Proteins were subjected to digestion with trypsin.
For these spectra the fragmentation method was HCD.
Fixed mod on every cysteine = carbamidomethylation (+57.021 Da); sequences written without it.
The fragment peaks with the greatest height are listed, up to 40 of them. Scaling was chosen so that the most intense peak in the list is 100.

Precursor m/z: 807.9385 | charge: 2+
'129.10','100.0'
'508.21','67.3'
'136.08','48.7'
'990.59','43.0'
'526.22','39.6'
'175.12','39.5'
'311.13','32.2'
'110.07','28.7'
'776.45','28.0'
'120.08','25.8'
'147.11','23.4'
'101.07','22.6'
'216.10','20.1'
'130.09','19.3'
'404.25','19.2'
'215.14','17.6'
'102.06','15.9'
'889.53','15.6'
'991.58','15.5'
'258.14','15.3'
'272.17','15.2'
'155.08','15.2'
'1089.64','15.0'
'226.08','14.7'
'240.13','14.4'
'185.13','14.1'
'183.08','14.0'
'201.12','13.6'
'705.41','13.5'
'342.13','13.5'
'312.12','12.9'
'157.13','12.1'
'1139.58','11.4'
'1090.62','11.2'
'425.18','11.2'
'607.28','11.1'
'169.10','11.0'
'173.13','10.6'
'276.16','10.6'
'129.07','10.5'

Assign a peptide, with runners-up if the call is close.
(-17.03)-QAQNTVTLATSIKEK (very high, 99%)

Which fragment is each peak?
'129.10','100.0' y1-H2O
'508.21','67.3' b5-H2O
'136.08','48.7' none
'990.59','43.0' y9
'526.22','39.6' b5
'175.12','39.5' none
'311.13','32.2' b3
'110.07','28.7' none
'776.45','28.0' y7
'120.08','25.8' none
'147.11','23.4' y1
'101.07','22.6' immonium Q
'216.10','20.1' NT internal
'130.09','19.3' y1-NH3
'404.25','19.2' y3
'215.14','17.6' TL internal
'102.06','15.9' immonium E
'889.53','15.6' y8
'991.58','15.5' none
'258.14','15.3' y2-H2O
'272.17','15.2' none
'155.08','15.2' a2
'1089.64','15.0' y10
'226.08','14.7' none
'240.13','14.4' none
'185.13','14.1' LA internal
'183.08','14.0' b2
'201.12','13.6' TV internal
'705.41','13.5' y6
'342.13','13.5' none
'312.12','12.9' none
'157.13','12.1' LA-CO internal
'1139.58','11.4' none
'1090.62','11.2' none
'425.18','11.2' b4
'607.28','11.1' b6-H2O
'169.10','11.0' none
'173.13','10.6' TV-CO internal
'276.16','10.6' y2
'129.07','10.5' none

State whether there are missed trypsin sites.
Cleavage was missed after K13, for a total of 1.